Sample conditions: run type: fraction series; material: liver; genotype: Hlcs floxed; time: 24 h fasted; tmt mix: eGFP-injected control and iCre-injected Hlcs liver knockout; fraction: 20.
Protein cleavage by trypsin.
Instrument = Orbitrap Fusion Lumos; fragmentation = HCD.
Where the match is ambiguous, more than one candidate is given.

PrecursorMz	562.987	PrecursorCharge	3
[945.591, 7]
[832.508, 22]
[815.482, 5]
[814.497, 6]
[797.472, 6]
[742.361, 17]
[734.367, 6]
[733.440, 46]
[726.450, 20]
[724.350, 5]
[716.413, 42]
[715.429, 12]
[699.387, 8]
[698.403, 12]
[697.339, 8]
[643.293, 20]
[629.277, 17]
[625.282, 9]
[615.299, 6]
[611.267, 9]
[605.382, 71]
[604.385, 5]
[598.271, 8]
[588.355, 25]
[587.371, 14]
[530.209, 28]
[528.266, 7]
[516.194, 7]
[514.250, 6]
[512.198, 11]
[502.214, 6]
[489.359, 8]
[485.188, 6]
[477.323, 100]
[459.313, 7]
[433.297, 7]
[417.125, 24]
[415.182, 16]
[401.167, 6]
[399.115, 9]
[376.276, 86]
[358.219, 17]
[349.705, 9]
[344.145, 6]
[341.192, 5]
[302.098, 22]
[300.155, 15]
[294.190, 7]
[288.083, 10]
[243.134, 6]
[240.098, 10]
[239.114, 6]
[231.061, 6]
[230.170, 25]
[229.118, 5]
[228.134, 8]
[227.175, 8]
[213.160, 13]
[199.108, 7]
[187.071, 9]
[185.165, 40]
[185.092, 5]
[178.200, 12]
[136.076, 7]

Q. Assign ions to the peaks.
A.
mz,ion
376.276,y(1)
477.323,y(2)
605.382,y(3)
733.440,y(4)
832.508,y(5)
945.591,y(6)
213.160,b(2)
629.277,b(6)
742.361,b(7)
459.313,y(2)-H2O
587.371,y(3)-H2O
588.355,y(3)-NH3
294.190,y(3)-H2O^2+
715.429,y(4)-H2O
716.413,y(4)-NH3
358.219,y(4)-H2O^2+
814.497,y(5)-H2O
815.482,y(5)-NH3
611.267,b(6)-H2O
724.350,b(7)-H2O
185.165,a(2)
187.071,internal GE
227.175,internal LL
228.134,internal VQ
229.118,internal LD
231.061,internal DD
243.134,internal EL
288.083,internal DDG
300.155,internal GEL
302.098,internal DGE
344.145,internal LDD
401.167,internal LDDG
415.182,internal DGEL
417.125,internal DDGE
230.170,cleaved tag

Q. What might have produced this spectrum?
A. VLDDGELLVQQTK(tmt)
How sure: firm

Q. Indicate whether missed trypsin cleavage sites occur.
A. None were missed.

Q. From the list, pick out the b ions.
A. b2, b6 and b7.

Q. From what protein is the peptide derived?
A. Vesicle-fusing ATPase (Nsf, P46460), residues 517 to 529.